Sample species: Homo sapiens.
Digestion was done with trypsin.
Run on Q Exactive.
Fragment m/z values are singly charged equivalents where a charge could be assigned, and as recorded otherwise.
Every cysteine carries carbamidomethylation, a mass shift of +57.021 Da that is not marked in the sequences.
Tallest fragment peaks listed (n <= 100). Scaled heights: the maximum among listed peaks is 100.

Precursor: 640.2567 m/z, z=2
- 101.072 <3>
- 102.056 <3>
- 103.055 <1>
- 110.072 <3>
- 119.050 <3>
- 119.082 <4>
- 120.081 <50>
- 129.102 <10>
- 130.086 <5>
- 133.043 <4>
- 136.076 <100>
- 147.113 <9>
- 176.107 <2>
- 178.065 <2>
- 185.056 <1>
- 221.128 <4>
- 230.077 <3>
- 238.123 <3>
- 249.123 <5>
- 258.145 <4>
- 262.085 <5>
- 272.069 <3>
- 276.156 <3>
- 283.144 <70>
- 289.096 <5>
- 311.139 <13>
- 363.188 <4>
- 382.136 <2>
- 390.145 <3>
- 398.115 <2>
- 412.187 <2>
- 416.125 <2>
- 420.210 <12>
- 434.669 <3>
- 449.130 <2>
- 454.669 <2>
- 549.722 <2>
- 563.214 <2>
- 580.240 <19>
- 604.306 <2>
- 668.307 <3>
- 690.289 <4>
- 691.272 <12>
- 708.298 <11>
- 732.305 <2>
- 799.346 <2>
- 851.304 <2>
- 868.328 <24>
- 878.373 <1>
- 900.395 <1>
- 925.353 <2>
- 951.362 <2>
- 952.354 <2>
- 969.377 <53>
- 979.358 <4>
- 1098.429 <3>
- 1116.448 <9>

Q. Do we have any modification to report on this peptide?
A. No, nothing to report.

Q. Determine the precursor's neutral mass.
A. Neutral mass = 2 × (m/z − 1.00728) = 1278.499 Da.

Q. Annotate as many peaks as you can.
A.
ion	m/z
y1	147.11
y2	276.16
y3	363.19
y4	420.21
y5	580.24
y6	708.30
y7	868.33
y7²⁺	434.67
y8	969.38
y9	1116.45
b2	311.14
b3	412.19
y1-H2O	129.10
y1-NH3	130.09
y2-H2O	258.15
y5-NH3	563.21
y6-H2O	690.29
y6-NH3	691.27
y7-NH3	851.30
y8-H2O	951.36
y8-NH3	952.35
y9-H2O	1098.43
y9-H2O²⁺	549.72
a2	283.14
internal FT-CO	221.13
internal FT	249.12
internal TC	262.09
internal CQ	289.10
internal TCQ	390.15
internal CQC	449.13
Imm-Q	101.07
Imm-E	102.06
Imm-F	120.08
Imm-C(cam)	133.04
Imm-Y	136.08

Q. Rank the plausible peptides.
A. YFTCQCGSEK (prob. 99%)